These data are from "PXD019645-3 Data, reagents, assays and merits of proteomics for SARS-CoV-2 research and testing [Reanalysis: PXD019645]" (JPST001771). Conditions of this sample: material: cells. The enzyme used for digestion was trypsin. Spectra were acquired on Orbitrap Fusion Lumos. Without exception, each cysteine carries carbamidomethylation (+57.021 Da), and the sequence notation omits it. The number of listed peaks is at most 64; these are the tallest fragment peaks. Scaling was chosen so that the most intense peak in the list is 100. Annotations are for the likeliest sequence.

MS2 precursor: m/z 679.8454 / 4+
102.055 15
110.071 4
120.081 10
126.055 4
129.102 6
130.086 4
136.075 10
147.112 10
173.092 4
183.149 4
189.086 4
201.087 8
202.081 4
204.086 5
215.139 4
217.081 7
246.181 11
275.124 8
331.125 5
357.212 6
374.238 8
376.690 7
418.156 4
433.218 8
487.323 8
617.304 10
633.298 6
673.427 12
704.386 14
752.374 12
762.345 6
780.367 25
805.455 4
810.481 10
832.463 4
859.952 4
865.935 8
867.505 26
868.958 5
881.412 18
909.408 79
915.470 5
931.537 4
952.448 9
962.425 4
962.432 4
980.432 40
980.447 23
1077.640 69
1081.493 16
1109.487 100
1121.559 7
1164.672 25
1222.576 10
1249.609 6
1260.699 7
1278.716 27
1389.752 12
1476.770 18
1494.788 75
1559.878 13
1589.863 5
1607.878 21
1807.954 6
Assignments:
147.112  y_1 +K
246.181  y_2 +V
374.238  y_3 +Q
487.323  y_4 +I
673.427  y_6 +SV
810.481  y_7 +H
867.505  y_8 +G
1077.640  y_10 +PI
1164.672  y_11 +S
1278.716  y_12 +N
704.386  y_13++ +E
1494.788  y_14 +S
1607.878  y_15 +L
868.958  y_16++ +E
1807.954  y_17 +A
433.218  b_3 +FER
617.304  b_5 +PS
780.367  b_6 +Y
909.408  b_7 +E
980.447  b_8 +A
1109.487  b_9 +E
1222.576  b_10 +L
129.102  y_1-H2O
130.086  y_1-NH3
357.212  y_3-NH3
1260.699  y_12-H2O
1389.752  y_13-H2O
1476.770  y_14-H2O
1589.863  y_15-H2O
859.952  y_16-H2O++
962.432  b_8-H2O
752.374  a_6
881.412  a_7
952.448  a_8
1081.493  a_9
173.092  internal EA-CO
189.086  internal SE-CO
201.087  internal EA
202.081  internal NS
217.081  internal SE
331.125  internal SEN
418.156  internal SENS
102.055  E immonium
110.071  H immonium
120.081  F immonium
136.075  Y immonium
Candidate: FERPSYEAELSENSPIGHSVIQVK
Match confidence: 0.99
Other candidates: nothing close
Calculated monoisotopic mass: 2715.3504 Da
Share of listed intensity explained: 85%
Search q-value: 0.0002
Observed mass: 2715.352 Da